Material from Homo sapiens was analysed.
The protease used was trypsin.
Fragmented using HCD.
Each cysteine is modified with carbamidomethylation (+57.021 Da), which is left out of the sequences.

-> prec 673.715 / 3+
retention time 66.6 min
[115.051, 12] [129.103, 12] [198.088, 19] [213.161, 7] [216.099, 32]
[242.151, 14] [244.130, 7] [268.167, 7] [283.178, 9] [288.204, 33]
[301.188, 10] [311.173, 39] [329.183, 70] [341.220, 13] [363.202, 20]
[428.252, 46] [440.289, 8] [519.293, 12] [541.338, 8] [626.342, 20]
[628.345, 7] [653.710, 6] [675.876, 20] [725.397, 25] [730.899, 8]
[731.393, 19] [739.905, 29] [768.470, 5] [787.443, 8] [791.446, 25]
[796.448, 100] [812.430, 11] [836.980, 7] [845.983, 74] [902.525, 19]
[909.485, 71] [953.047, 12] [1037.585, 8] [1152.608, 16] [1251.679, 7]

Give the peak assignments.
796.448 is y14 2+, 845.983 is y15 2+, 909.485 is y8, 329.183 is b3, 428.252 is b4, 311.173 is b3-H2O, 288.204 is y2, 216.099 is b2, 739.905 is y13 2+, 725.397 is y6, 626.342 is y11 2+, 363.202 is y6 2+, 675.876 is y12 2+, 731.393 is y13-NH3 2+, 902.525 is y16 2+, 198.088 is b2-H2O, 1152.608 is y10, 242.151 is int(LQ), 341.220 is int(VLQ), 115.051 is b1, 519.293 is y9 2+, 953.047 is y17 2+, 812.430 is y7, 301.188 is a3, 1037.585 is y9, 787.443 is y14-H2O 2+, 541.338 is b5, 730.899 is y13-H2O 2+, 440.289 is int(VLQV), 244.130 is int(DK), 213.161 is int(LV), 628.345 is y5, 1251.679 is y11, 836.980 is y15-H2O 2+, 768.470 is b7

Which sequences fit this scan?
(carb)-ATLVLQVVDKPSPPQDLR
Chance of being right: 99%

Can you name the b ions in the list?
b1, b2, b3, b4, b5 and b7.

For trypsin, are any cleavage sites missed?
No missed cleavages.

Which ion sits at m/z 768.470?
Ion: b7. m/z: 768.470. Corresponds to the first 7 residues (ATLVLQV), charge 1+.